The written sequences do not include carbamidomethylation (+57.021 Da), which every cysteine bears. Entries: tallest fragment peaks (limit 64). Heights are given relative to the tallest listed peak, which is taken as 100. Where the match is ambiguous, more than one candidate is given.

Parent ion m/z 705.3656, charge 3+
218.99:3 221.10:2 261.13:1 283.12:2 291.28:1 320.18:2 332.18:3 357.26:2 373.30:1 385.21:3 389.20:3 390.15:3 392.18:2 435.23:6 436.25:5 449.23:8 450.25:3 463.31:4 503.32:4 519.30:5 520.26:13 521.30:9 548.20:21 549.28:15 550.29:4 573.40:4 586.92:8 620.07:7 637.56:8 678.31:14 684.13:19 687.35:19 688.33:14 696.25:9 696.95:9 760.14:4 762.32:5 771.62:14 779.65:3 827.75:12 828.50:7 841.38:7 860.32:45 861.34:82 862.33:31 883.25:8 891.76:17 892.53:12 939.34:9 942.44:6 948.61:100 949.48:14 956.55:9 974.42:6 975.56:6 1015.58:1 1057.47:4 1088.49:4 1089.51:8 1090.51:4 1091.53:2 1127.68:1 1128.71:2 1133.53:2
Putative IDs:
1. AM(+15.99)LQLLQDKDTYSW(+31.99)LLK (0.90)
Molecular formula: C95H152N22O30S; Error: -0.7 ppm; Bond coverage: 8 of 16; From protein: Interferon-induced GTP-binding protein Mx1 (MX1, P20591); Location: 615-631; Species: Homo sapiens
Peaks accounted for:
218.99 3 b2
221.10 2 ?
261.13 1 ?
283.12 2 ?
291.28 1 ?
320.18 2 ?
332.18 3 b3
357.26 2 ?
373.30 1 y3
385.21 3 ?
389.20 3 ?
390.15 3 ?
392.18 2 ?
435.23 6 ?
436.25 5 ?
449.23 8 ?
450.25 3 ?
463.31 4 ?
503.32 4 ?
519.30 5 ?
520.26 13 b9-18(2+) or y8-18(2+)
521.30 9 ?
548.20 21 ?
549.28 15 ?
550.29 4 ?
573.40 4 ?
586.92 8 b10(2+)
620.07 7 ?
637.56 8 b11(2+)
678.31 14 y5
684.13 19 ?
687.35 19 ?
688.33 14 ?
696.25 9 ?
696.95 9 ?
760.14 4 ?
762.32 5 ?
771.62 14 y12(2+)
779.65 3 ?
827.75 12 y13(2+)
828.50 7 ?
841.38 7 y6
860.32 45 ?
861.34 82 ?
862.33 31 ?
883.25 8 ?
891.76 17 y14(2+)
892.53 12 ?
939.34 9 ?
942.44 6 y7
948.61 100 y15(2+)
949.48 14 ?
956.55 9 ?
974.42 6 ?
975.56 6 ?
1015.58 1 ?
1057.47 4 ?
1088.49 4 ?
1089.51 8 ?
1090.51 4 ?
1091.53 2 ?
1127.68 1 ?
1128.71 2 ?
1133.53 2 ?

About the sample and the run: The sample is from Homo sapiens. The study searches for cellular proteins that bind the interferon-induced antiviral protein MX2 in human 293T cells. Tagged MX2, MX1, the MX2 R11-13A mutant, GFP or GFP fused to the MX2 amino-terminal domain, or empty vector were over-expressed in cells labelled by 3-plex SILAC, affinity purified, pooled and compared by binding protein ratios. Sample conditions: strain: 293T; material: cell lysate; extract: streptavidin affinity purification. The proteins were cleaved with trypsin. Instrument used: LTQ Orbitrap Velos. The fragment scans are low resolution (about ±0.5 m/z).